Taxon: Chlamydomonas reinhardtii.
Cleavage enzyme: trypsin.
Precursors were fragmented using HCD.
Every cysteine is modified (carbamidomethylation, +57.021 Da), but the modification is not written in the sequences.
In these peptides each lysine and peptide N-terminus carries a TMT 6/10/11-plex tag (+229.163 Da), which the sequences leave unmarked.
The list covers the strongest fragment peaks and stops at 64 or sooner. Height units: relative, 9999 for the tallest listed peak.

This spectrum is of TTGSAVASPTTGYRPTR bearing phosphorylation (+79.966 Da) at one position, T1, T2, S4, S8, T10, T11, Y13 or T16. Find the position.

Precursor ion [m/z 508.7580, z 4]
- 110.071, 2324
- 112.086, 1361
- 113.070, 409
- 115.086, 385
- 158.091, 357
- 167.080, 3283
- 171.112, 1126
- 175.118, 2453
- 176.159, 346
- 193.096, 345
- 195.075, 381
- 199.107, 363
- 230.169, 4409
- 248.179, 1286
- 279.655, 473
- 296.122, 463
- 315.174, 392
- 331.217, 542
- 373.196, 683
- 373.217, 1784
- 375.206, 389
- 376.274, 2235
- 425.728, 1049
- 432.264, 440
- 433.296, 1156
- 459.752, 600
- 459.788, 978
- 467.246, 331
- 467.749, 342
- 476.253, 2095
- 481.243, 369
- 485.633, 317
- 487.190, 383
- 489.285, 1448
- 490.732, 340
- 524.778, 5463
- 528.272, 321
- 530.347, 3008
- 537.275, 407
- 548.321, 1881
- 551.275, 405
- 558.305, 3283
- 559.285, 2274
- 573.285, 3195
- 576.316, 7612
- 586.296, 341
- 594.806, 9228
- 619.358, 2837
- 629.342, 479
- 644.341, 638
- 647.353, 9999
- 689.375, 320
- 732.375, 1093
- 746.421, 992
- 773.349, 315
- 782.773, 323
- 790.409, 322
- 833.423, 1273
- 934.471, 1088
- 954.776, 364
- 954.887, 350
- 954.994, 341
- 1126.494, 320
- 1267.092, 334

The observation of y8²⁺ at 476.253 and y9²⁺ at 524.778 is consistent with S8 and inconsistent with T10. Ion evidence (y7²⁺ at 425.728, y8²⁺ at 476.253 and y9²⁺ at 524.778) fits S8, not T11. Ion evidence (b4 at 576.316, b5 at 647.353 and b6 at 746.421) fits S8, not S4. The modification resides on S8; written in full, TTGSAVAS[Phospho]PTTGYRPTR.

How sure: 0.99
Assigned peaks:
  175.118 y1
  373.217 y3
  375.206 y6²⁺
  425.728 y7²⁺
  476.253 y8²⁺
  524.778 y9²⁺
  331.217 b1
  432.264 b2
  489.285 b3
  576.316 b4
  647.353 b5
  746.421 b6
  158.091 y1-NH3
  732.375 y6-NH3
  833.423 y7-NH3
  934.471 y8-NH3
  467.246 y8-H2O²⁺
  559.285 y10-H3PO4²⁺
  594.806 y11-H3PO4²⁺
  644.341 y12-H3PO4²⁺
  558.305 b4-H2O
  629.342 b5-H2O
  548.321 a4
  619.358 a5
  171.112 int(AV)
  199.107 int(PT)
  112.086 Imm-R-NH3
  230.169 intact tag
  467.749 y8-H2O²⁺ isotope